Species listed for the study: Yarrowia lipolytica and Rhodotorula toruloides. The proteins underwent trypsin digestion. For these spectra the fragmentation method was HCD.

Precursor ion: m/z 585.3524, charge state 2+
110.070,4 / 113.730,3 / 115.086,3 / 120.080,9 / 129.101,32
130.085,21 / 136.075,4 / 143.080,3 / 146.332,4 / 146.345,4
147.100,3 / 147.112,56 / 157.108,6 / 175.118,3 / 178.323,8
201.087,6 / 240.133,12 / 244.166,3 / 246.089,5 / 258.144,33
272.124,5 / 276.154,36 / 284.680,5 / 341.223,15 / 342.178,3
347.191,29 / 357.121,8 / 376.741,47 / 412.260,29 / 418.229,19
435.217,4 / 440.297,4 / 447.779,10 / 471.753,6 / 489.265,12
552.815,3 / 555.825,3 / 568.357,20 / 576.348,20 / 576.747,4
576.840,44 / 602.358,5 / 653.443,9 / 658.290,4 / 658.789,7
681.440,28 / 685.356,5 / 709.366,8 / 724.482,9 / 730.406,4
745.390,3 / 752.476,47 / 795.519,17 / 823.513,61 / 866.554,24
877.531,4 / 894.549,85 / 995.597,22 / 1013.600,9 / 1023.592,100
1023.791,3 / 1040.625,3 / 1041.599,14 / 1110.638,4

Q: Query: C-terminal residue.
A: Lysine, i.e. K.

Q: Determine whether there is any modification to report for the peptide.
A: Nope.

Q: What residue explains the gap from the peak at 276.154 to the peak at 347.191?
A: Taking the difference yields 71.037, in agreement with alanine (A), residue mass 71.037.

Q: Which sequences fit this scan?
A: RGILQLAAAEK
Confidence: 0.99

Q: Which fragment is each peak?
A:
147.112 y1
276.154 y2
347.191 y3
418.229 y4
489.265 y5
730.406 y7
1013.600 y10
440.297 b4
568.357 b5
284.680 b5^2+
681.440 b6
341.223 b6^2+
752.476 b7
376.741 b7^2+
823.513 b8
412.260 b8^2+
894.549 b9
447.779 b9^2+
1023.592 b10
129.101 y1-H2O
130.085 y1-NH3
258.144 y2-H2O
877.531 b9-NH3
653.443 a6
724.482 a7
795.519 a8
866.554 a9
995.597 a10
576.348 parent-H2O^2+
576.840 parent-NH3^2+
115.086 int(AA-CO)
143.080 int(AA)
201.087 int(AE)
272.124 int(AAE)

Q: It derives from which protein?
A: BY PROTMAP: gi|342319625|gb|EGU11572.1| Importin [Rhodotorula glutinis ATCC 204091] (FGENESH: predicted gene_6.146, A0A0K3CEL4, Rhodotorula toruloides), residues 444 to 454; it is shared, with other genes numbering 3.

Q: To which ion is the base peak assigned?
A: The annotation at m/z 1023.592 is b10, which stands for the first 10 residues (RGILQLAAAE), charge 1+.